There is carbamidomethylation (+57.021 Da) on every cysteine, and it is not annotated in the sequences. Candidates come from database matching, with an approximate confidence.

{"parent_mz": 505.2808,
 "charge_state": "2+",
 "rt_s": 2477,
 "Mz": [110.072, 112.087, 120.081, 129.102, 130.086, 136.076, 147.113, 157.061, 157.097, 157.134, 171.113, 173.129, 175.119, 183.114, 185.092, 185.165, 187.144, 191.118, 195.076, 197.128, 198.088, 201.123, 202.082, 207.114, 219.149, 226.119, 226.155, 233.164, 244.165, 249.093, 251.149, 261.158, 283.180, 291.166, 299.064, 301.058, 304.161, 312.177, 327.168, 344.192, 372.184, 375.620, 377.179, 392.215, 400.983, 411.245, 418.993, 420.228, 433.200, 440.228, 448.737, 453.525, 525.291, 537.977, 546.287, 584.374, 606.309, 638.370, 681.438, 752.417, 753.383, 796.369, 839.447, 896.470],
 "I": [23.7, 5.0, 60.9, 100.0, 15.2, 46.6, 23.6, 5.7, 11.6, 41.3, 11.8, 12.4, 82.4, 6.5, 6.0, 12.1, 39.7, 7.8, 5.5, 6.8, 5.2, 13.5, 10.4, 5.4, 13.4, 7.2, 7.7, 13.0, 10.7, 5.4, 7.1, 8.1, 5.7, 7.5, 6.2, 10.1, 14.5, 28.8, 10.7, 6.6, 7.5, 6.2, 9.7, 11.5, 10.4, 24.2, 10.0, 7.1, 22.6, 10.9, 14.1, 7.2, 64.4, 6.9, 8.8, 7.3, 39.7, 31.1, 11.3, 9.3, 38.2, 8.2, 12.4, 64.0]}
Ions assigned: [(175.12, "y1"), (312.18, "y2"), (411.25, "y3"), (525.29, "y4"), (638.37, "y5"), (752.42, "y6"), (839.45, "y7"), (420.23, "y7^2+"), (896.47, "y8"), (448.74, "y8^2+"), (171.11, "b2"), (372.18, "b4"), (440.23, "y8-NH3^2+"), (344.19, "a4"), (110.07, "H immonium"), (112.09, "R-NH3 immonium")]
Assignment: IGSNLNVHR
How sure: 99%
Modified residues: none
Molecular formula: C42H72N16O13
Theoretical neutral mass: 1008.5465 Da
Intensity explained: 35%
Cleavages seen: 8 of 8
From protein: Zinc finger protein 317 (ZNF317, Q96PQ6)
Position in protein: 541-549
Neutral mass: 1008.547 Da
Residues whose order the peaks leave open: none

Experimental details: This sample is of Homo sapiens origin. Method used for fragmentation: HCD.